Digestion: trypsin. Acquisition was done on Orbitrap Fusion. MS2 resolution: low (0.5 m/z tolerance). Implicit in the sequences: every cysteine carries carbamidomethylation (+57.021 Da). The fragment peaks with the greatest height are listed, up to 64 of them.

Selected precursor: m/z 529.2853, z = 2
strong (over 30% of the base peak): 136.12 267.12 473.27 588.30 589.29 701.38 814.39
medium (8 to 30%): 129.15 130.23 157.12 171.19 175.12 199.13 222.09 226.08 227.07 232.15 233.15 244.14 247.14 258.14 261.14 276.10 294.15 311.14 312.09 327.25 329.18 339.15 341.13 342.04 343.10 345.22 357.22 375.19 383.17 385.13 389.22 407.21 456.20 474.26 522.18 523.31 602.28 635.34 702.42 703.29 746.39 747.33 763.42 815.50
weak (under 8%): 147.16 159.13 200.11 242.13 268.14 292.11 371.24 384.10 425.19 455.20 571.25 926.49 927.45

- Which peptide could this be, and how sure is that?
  {"ENLLDQLGR": "almost certain"}

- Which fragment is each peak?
  m/z 175.12: y1
m/z 232.15: y2
m/z 345.22: y3
m/z 473.27: y4
m/z 588.30: y5
m/z 701.38: y6
m/z 814.39: y7
m/z 244.14: b2
m/z 357.22: b3
m/z 157.12: y1-H2O
m/z 327.25: y3-H2O
m/z 455.20: y4-H2O
m/z 571.25: y5-NH3
m/z 226.08: b2-H2O
m/z 339.15: b3-H2O
m/z 329.18: a3
m/z 474.26: y4 iso1
m/z 589.29: y5 iso1
m/z 702.42: y6 iso1
m/z 815.50: y7 iso1